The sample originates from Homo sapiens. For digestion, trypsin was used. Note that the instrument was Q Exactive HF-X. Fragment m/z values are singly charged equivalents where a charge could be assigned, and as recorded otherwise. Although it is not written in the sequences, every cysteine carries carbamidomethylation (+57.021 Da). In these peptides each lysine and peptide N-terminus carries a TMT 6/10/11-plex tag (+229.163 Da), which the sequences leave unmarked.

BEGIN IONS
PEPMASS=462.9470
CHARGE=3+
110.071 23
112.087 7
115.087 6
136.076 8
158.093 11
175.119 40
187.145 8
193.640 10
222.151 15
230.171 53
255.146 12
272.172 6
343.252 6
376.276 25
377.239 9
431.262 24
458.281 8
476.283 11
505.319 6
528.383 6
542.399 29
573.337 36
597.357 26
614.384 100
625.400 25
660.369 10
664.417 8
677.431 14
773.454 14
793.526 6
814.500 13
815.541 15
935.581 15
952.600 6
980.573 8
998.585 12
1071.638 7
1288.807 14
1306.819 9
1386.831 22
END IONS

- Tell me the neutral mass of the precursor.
  Using (m/z − 1.00728) × 3, the mass is 1385.819 Da.

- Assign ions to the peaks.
  y1 +R (175.119) | y4 +STL (476.283) | y5 +P (573.337) | y6 +S (660.369) | y7 +I (773.454) | b1^2 +R (193.640) | b3 +ID (614.384) | b5 +IS (814.500) | b7 +PS (998.585) | y1-NH3 (158.093) | b3-NH3 (597.357) | b7-H2O (980.573) | precursor (1386.831) | imm R-NH3 (112.087) | cleaved tag (230.171)

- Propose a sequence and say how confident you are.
  RIDISPSTLR
Match probability: 99%
Also possible: none